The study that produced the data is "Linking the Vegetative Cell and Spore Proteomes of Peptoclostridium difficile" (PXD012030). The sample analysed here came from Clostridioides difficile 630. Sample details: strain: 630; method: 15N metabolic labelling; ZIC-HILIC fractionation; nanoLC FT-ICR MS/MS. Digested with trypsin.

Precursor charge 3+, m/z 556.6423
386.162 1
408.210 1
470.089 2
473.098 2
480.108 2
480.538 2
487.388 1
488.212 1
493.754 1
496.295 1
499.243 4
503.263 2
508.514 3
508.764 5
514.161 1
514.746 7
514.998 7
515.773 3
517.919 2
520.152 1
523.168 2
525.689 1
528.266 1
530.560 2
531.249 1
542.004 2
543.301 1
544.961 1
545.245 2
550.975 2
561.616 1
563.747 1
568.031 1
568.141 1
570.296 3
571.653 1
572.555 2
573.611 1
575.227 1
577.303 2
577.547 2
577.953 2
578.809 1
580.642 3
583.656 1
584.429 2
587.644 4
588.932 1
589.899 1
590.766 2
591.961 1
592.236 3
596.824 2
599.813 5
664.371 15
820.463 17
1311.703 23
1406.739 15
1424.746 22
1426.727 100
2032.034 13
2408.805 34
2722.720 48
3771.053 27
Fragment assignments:
m/z 1426.727: y13+
m/z 1311.703: y12+
m/z 1424.746: b13+
m/z 820.463: y7+
m/z 1406.739: b13-H2O+
m/z 664.371: y5+
m/z 599.813: y11++
Proposed sequence: LKDLGYGTGVYKEPK
Confidence: 90%
Mods: none | Elemental formula: C77H122N18O23 | Precursor error: +7.2 ppm | Share of listed intensity explained: 46% | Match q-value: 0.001 | Neutral mass: 1666.905 Da | Order not shown by the fragments: L1-K2, G5-T8, G9-V10, Y11-E13, P14-K15